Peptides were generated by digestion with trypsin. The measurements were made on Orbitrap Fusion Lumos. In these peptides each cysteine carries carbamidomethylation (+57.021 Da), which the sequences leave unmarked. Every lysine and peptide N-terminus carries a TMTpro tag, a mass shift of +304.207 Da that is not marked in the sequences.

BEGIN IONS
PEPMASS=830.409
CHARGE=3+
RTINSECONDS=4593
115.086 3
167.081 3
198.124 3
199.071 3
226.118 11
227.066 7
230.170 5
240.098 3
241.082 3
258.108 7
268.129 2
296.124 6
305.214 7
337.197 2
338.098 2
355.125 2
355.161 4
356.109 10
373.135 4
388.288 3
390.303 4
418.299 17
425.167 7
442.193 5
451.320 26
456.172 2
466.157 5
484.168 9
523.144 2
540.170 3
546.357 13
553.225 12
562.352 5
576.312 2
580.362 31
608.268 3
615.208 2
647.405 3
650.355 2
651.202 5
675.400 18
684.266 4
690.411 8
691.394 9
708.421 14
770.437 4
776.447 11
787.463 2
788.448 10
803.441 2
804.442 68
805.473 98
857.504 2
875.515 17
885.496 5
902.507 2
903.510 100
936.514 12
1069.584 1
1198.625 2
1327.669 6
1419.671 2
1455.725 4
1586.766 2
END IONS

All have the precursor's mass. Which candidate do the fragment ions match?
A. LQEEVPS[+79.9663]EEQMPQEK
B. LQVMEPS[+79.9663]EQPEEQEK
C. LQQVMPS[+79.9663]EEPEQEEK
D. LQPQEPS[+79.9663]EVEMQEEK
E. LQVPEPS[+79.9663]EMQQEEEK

A, sequence LQEEVPS[+79.9663]EEQMPQEK. Series b and y, matched ions: 10 for A, 5 for B, 4 for C, 4 for D and 4 for E.

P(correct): 99%
Ion assignments:
* 903.510 = b5
* 805.473 = y4
* 804.442 = b4
* 580.362 = y2
* 451.320 = y1
* 675.400 = b3
* 418.299 = b1
* 875.515 = a5
* 708.421 = y3
* 546.357 = b2
* 936.514 = y5
* 776.447 = a4
* 226.118 = internal-PQ
* 788.448 = y4-NH3
* 691.394 = y3-NH3
* 690.411 = y3-H2O
* 258.108 = internal-QE
* 305.214 = cleaved tag
* 1327.669 = b9-H3PO4
* 651.202 = internal-PS[+79.9663]EEQ
* 885.496 = b5-H2O
* 562.352 = y2-H2O
* 1455.725 = b10-H3PO4
* 355.161 = internal-PQE
* 390.303 = a1
* 240.098 = internal-QE-H2O
* 198.124 = internal-PQ-CO
* 647.405 = a3
* 523.144 = internal-PS[+79.9663]EE
* 787.463 = y4-H2O
* 1198.625 = b8-H3PO4
* 1586.766 = b11-H3PO4
* 1069.584 = b7-H3PO4